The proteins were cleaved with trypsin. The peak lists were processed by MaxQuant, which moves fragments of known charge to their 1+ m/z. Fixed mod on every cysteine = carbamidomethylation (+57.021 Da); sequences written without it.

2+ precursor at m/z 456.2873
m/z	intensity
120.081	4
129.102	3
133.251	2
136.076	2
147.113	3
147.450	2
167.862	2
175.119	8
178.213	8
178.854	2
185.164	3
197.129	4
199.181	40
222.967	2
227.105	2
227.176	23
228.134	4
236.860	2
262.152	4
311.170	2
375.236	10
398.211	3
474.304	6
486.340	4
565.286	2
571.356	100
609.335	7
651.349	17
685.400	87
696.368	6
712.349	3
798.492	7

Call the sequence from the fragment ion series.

From precursor m/z 456.2873 and charge 2+, the neutral mass comes to 910.560 Da.

Take water plus a proton (19.018) as the start and read the y series from the C-terminus:
y1 175.119: +156.101 = R
y2 262.152: +87.033 = S
y3 375.236: +113.084 = L/I
y4 474.304: +99.068 = V
y5 571.356: +97.052 = P
y6 685.400: +114.044 = N
y7 798.492: +113.092 = L/I
The last y ion falls 113.08 short of MH+, which corresponds to L/I

Calculated mass 910.560 Da; matched peptide LLNPVLSR. The steps do not tell L from I, so the letters chosen there are not shown by the ladders.

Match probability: 99%
Fragment assignments:
| m/z | ion |
|---|---|
| 175.119 | y1 |
| 197.129 | internal PV |
| 199.181 | a2 |
| 227.176 | b2 |
| 228.134 | internal LN |
| 262.152 | y2 |
| 311.170 | internal NPV |
| 375.236 | y3 |
| 474.304 | y4 |
| 571.356 | y5 |
| 685.400 | y6 |
| 798.492 | y7 |